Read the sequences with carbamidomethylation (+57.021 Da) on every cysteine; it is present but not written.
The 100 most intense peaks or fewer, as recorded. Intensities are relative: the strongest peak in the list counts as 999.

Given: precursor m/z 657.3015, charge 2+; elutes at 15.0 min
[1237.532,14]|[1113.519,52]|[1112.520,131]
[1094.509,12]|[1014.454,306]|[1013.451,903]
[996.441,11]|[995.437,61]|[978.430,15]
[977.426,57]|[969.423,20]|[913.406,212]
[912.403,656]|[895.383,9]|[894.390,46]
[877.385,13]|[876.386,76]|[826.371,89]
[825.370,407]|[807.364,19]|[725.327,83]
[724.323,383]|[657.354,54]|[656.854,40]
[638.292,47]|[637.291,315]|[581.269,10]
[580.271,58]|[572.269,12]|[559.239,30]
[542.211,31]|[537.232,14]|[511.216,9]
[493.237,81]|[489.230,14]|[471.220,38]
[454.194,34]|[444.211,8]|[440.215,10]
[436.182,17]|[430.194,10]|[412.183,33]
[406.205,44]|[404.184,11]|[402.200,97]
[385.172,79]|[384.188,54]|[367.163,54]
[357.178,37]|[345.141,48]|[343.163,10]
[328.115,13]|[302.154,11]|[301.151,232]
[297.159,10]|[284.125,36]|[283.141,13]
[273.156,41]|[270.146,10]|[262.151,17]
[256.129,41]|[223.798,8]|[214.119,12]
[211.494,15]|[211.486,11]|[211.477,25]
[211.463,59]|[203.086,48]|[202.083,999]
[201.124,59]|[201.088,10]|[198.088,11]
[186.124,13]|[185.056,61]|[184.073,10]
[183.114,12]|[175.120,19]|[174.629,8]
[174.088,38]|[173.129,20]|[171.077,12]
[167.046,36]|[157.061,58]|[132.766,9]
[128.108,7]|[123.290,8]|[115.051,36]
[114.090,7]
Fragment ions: y1+ at 175.120, y2+ at 262.151, y4+ at 406.205, y5+ at 493.237, y6+ at 580.271, y7+ at 637.291, y8+ at 724.323, y9+ at 825.370, y10+ at 912.403, y11+ at 1013.451, y12+ at 1112.520, b2+ at 202.083, b3+ at 301.151, b4+ at 402.200, b5+ at 489.230, y9-H2O+ at 807.364, y9-H2O++ at 404.184, y10-H2O+ at 894.390, y11-H2O+ at 995.437, y12-H2O+ at 1094.509, b2-H2O+ at 184.073, b2-NH3+ at 185.056, b3-H2O+ at 283.141, b3-NH3+ at 284.125, b4-H2O+ at 384.188, b4-NH3+ at 385.172, b5-H2O+ at 471.220, b6-H2O+ at 572.269, a2+ at 174.088, a3+ at 273.156, int(VT-CO) at 173.129, int(VT-H2O) at 183.114, int(NV-CO) at 186.124, int(VT) at 201.124, int(NV) at 214.119, b2+ 13C at 203.086, b3+ 13C at 302.154, y6+ 13C at 581.269, y7+ 13C at 638.292, y8+ 13C at 725.327, y9+ 13C at 826.371, y10+ 13C at 913.406, y11-H2O+ 13C at 996.441, y11+ 13C at 1014.454, y12+ 13C at 1113.519
Call: SNVTSTSGSSGSSR
Posterior probability: 99%
Mods: none | Formula: C48H84N18O25 | Calculated monoisotopic mass: 1312.5855 Da | Intensity explained: 85% | Cleavages seen: 11 of 13 | Organism: Homo sapiens | Precursor neutral mass: 1312.588 Da | Order not shown by the fragments: S1-N2, G11-S12

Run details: The sample is from Homo sapiens. Recorded for this sample: material: stimulated saliva; extract: LysC and trypsin digest; method: nano-LC C18 reversed phase, Q Exactive HF, top12 DDA HCD. Acquired with HCD fragmentation.